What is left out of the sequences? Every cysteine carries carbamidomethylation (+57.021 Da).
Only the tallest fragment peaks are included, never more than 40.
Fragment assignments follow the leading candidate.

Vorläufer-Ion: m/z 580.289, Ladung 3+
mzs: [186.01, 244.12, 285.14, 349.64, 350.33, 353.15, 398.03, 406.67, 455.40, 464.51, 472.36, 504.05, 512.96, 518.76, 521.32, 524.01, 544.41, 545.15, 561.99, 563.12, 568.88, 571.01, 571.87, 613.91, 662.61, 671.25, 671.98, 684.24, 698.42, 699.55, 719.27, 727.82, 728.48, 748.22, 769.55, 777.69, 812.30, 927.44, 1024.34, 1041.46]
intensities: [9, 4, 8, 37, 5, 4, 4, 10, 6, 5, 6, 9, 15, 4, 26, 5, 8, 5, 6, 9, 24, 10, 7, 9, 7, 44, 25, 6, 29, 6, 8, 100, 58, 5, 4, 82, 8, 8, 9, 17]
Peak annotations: 186.01 b2, 244.12 y2, 285.14 b3, 349.64 y6^2, 406.67 y7^2, 472.36 y4, 518.76 y13^3, 521.32 b9^2, 613.91 y10^2, 671.25 y11^2, 698.42 y6, 699.55 y6+i, 719.27 y12-17^2 or y12-18^2, 727.82 y12^2, 748.22 b13^2, 777.69 y13^2, 812.30 y7, 927.44 b8, 1041.46 b9
First choice: ANVLDREENPEVEPK
Conf.: high
Next best: none
Modifications: none; Molecular formula: C73H119N21O28; Calculated mass: 1737.8533 Da; Explained intensity: 65%; Backbone bonds with an ion: 8 of 14; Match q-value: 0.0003; Species: Oryza sativa; Measured neutral mass: 1737.845 Da

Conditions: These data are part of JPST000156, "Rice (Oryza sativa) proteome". Sample organism: Oryza sativa. Conditions of this sample: material: undifferentiated cultured cells; extract: tryptic digest; fraction: IEF fraction 1. The peptides result from digestion with trypsin. The peptides were measured on LTQ Orbitrap. The fragment scans are low resolution (about ±0.5 m/z).